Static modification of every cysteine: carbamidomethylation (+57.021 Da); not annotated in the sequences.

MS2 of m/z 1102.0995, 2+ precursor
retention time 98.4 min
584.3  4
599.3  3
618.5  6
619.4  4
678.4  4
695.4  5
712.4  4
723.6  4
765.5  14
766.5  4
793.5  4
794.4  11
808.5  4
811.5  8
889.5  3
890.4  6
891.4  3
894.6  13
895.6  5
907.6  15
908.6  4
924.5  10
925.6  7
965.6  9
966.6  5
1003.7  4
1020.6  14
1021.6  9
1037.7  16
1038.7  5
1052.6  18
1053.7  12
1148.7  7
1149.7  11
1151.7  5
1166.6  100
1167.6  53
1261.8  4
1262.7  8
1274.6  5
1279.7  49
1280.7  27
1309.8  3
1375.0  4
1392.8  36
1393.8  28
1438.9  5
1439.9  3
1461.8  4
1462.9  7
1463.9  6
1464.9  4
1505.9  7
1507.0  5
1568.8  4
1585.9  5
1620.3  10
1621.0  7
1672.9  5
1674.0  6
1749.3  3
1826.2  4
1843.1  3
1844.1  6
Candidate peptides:
#1 VINQENLLINSAEFSGLTIK - 0.99
Modified residues: none
Error: -2.3 ppm
Explained intensity: 85%
Bonds covered: 12 of 19
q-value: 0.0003
From protein: Leucine--tRNA ligase (leuS, Q5ZZP0)
Residues: 321-340
Protein's organism: Mesomycoplasma hyopneumoniae
Stretches of unproven order: V1-E5, G16-L17, T18-K20
Marked peaks:
y11 1166.6
y11 M+1 1167.6
y12 1279.7
y13 1392.8
y13 M+1 1393.8
y12 M+1 1280.7
y10 1052.6
b9 1037.7
b8-NH3 907.6
y7 765.5
b9-NH3 1020.6
y8 894.6
y10 M+1 1053.7
b7-NH3 794.4
y11-NH3 1149.7
b8 924.5
y9 965.6
b9-NH3 M+1 1021.6
y12-NH3 1262.7
b7 811.5
y11-H2O 1148.7
y14 1505.9
b8 M+1 925.6
b15 M+1 1674.0
y6 618.5
b9 M+1 1038.7
b10 1151.7
b15 1672.9
y9 M+1 966.6
b14 1585.9
y8 M+1 895.6
b13 1438.9
y14 M+1 1507.0
b8-NH3 M+1 908.6
b5 584.3
y7 M+1 766.5
y12-H2O 1261.8
b7-H2O 793.5
b14-NH3 1568.8
b17 1843.1
b12 1309.8
b13 M+1 1439.9

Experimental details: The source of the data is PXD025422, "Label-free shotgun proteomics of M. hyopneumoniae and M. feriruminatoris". Species listed for the study: Mesomycoplasma hyopneumoniae 232 and Mycoplasma feriruminatoris. Experimental condition: strain: 232; material: cells; medium: Hayflick medium without glucose with 0.5% sodium pyruvate; time: 48 h growth. The proteins were cleaved with trypsin. Peptides were fragmented with CID and the spectra were recorded on LTQ Orbitrap Velos. Fragment masses are of low resolution, good to about 0.5 m/z.